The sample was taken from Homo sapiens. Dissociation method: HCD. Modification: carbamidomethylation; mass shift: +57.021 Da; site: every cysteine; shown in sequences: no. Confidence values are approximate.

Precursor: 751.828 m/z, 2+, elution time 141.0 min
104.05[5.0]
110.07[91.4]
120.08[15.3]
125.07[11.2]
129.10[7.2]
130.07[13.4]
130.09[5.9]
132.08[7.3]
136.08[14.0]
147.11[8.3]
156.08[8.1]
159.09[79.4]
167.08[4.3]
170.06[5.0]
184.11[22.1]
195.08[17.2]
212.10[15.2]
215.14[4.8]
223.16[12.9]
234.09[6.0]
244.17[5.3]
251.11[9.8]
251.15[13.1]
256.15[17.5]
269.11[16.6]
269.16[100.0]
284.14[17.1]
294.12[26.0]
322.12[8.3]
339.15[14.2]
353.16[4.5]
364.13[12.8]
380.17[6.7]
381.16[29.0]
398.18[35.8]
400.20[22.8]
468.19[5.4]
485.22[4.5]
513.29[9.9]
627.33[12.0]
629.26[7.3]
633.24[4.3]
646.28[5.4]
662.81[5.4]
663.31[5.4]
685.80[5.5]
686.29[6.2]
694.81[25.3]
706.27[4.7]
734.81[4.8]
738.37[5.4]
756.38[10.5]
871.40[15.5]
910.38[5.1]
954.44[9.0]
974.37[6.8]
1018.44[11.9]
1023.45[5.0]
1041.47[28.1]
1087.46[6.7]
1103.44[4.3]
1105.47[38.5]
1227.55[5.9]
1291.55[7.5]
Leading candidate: NPWSM(ox)DENLMHI 99%
Elemental formula: C64H95N17O21S2
Protein: Argininosuccinate synthase (ASS1, P00966)
Taxon: Homo sapiens
Precursor neutral mass: 1501.641 Da
Order taken from the database: D6-E7, H11-I12
Ions assigned: imm M at 104.05; imm H at 110.07; imm W at 159.09; a2 at 184.11; b2-17 at 195.08; b2 at 212.10; y2-18 at 251.15; int PW-28 at 256.15; int MH at 269.11; y2 at 269.16; int PW at 284.14; b3-18 at 380.17; b3-17 at 381.16; b3 at 398.18; y3 at 400.20; b4-17 at 468.19; b4 at 485.22; y4 at 513.29; y5 at 627.33; int PWSM(ox)D at 633.24; y10^2 at 646.28; y11-64^2 at 662.81; y11-64^2 13C at 663.31; y11-18^2 at 685.80; y11^2 at 694.81; y7 at 871.40; y8-64 at 954.44; y8 at 1018.44; y9-64 at 1041.47; y9-18 at 1087.46; b9 at 1103.44; y9 at 1105.47; y10-64 at 1227.55; y10 at 1291.55